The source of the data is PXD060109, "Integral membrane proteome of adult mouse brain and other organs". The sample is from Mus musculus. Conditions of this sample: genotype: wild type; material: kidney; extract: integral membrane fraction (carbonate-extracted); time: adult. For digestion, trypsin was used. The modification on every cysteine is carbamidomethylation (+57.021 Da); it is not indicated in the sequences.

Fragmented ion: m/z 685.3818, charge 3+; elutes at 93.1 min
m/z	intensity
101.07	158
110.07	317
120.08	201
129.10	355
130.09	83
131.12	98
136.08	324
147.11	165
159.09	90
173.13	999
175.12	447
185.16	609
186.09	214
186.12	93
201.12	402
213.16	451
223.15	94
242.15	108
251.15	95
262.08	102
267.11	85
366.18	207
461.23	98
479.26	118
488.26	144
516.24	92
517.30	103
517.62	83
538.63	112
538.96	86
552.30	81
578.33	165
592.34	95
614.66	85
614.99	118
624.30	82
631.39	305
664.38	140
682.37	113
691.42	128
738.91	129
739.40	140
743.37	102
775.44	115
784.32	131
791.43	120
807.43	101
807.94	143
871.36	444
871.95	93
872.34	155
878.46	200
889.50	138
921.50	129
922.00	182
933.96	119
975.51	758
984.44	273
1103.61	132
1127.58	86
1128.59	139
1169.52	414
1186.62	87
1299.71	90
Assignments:
110.07,Imm-H
120.08,Imm-F
175.12,y1
185.16,a2
213.16,b2
366.18,internal VEH
479.26,y8-H2O++
488.26,y8++
552.30,y9++
578.33,b5
614.66,y15+++
614.99,y15+++ 13C
631.39,y5
682.37,y11++
691.42,b6
738.91,y12++
775.44,y13-CH4SO++
791.43,y6
807.43,y13++
871.95,y14++
878.46,y7
889.50,y15-CH4SO++
921.50,y15++
922.00,y15++ 13C
975.51,y8
1103.61,y9
Ranking:
- IVVEHIIM[Oxidation]KPSCPLFVR	99%
PTMs: oxidation on M8 | Elemental formula: C94H156N24O23S2 | Monoisotopic mass: 2053.1217 Da | Share of listed intensity explained: 46% | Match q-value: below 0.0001 | Protein's organism: Mus musculus | Measured neutral mass: 2053.124 Da